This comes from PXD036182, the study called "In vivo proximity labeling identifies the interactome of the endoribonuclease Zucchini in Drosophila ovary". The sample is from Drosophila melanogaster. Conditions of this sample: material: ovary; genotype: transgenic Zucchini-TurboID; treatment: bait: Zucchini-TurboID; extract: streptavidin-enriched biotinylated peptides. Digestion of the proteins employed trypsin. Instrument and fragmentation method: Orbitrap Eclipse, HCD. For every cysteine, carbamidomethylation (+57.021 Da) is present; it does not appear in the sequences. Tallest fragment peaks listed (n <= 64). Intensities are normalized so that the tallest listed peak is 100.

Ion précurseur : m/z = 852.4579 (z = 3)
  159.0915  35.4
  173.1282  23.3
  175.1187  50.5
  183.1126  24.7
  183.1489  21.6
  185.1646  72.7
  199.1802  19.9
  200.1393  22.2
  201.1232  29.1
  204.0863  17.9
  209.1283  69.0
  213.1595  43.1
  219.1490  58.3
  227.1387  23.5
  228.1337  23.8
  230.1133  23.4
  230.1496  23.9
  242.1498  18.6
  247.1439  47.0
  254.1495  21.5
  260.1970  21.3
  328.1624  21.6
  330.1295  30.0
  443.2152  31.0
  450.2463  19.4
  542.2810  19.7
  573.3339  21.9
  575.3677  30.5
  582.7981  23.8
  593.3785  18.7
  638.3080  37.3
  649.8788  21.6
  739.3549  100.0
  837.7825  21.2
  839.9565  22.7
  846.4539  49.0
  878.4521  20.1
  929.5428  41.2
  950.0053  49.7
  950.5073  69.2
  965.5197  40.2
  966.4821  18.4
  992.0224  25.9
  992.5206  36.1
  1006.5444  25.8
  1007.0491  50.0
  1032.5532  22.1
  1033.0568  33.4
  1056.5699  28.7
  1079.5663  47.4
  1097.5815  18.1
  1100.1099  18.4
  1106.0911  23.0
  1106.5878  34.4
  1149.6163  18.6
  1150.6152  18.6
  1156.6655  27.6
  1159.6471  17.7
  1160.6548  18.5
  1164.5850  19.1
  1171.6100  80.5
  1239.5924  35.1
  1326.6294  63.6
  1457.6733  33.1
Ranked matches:
* STRFCLICNYVSRIIVPITSR [fairly high]
Elemental formula: C112H187N33O31S2
Theoretical neutral mass: 2554.3512 Da
Mass error: +0.3 ppm
Explained intensity: 17%
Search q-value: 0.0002
Species: Drosophila melanogaster
Measured neutral mass: 2554.352 Da
Labelled peaks: 175.1187 [y1], 846.4539 [prec-H2O^3], 992.5206 [b16^2+i], 1106.5878 [y18^2+i], 1033.0568 [y17^2+i], 992.0224 [b16^2], 1106.0911 [y18^2], 1032.5532 [y17^2], 573.3339 [y5], 328.1624 [b3-NH3], 878.4521 [b7], 1097.5815 [y18-NH3^2]